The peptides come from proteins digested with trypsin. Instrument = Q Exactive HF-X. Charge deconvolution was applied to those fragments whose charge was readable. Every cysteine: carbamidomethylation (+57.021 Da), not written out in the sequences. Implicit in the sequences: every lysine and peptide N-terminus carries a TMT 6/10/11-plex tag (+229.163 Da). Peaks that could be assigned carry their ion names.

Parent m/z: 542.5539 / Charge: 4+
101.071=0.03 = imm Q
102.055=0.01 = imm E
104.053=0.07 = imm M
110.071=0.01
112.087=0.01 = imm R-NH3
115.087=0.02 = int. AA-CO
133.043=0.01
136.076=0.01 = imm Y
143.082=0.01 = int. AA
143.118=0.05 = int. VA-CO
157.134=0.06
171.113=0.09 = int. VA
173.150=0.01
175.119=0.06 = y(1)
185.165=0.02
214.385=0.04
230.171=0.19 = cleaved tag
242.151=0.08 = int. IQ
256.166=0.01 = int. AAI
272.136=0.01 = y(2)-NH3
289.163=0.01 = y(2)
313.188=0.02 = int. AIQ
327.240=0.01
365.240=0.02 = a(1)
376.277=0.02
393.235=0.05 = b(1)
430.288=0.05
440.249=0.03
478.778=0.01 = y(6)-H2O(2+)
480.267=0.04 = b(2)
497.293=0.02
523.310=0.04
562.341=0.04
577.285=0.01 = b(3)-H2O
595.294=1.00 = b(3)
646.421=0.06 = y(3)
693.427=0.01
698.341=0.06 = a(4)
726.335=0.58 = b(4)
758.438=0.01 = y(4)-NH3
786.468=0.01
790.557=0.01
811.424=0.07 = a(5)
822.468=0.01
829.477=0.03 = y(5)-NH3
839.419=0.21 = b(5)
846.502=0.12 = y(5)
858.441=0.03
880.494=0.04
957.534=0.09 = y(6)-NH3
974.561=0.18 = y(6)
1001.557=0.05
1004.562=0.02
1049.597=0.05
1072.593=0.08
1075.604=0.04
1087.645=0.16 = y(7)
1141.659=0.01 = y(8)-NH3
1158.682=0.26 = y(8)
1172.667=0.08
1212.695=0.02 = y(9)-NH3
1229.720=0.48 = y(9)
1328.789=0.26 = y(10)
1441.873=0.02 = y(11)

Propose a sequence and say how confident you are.
YSDMIVAAIQAEKNR (99%)

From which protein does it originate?
Histone H1.0 (H1-0, P07305), residues 28 to 42.

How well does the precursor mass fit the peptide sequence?
theoretical_mz=542.5541; error=-0.4 ppm.

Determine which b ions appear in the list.
b1, b2, b3, b4 and b5.